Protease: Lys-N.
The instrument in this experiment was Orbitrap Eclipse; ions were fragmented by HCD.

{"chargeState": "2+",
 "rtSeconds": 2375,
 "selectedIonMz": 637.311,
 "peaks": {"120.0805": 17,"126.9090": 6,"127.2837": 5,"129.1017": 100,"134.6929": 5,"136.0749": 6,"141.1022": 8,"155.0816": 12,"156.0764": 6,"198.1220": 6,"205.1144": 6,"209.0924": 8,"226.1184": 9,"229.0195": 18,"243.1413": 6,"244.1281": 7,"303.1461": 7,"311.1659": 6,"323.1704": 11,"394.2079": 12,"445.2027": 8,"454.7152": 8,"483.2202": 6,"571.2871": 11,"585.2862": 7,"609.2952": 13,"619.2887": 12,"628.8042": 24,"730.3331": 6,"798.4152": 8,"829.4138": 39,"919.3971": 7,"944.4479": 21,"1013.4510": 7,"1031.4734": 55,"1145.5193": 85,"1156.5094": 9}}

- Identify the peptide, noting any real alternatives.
  KNSDGSYRIFS
Confidence in the match: firm
Lower-ranked matches: -

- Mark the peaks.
  imm F (120.0805) | imm Y (136.0749) | b_2-NH3 (226.1184) | b_2 (243.1413) | b_4 (445.2027) | b_8++ (454.7152) | prec-NH3++ (628.8042) | y_7 (829.4138) | y_8 (944.4479) | y_9-H2O (1013.4510) | y_9 (1031.4734) | y_10 (1145.5193)

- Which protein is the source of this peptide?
  Plasma membrane calcium-transporting ATPase 1 (ATP2B1, P20020), residues 590 to 600.

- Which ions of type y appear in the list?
  y7, y8, y9 and y10.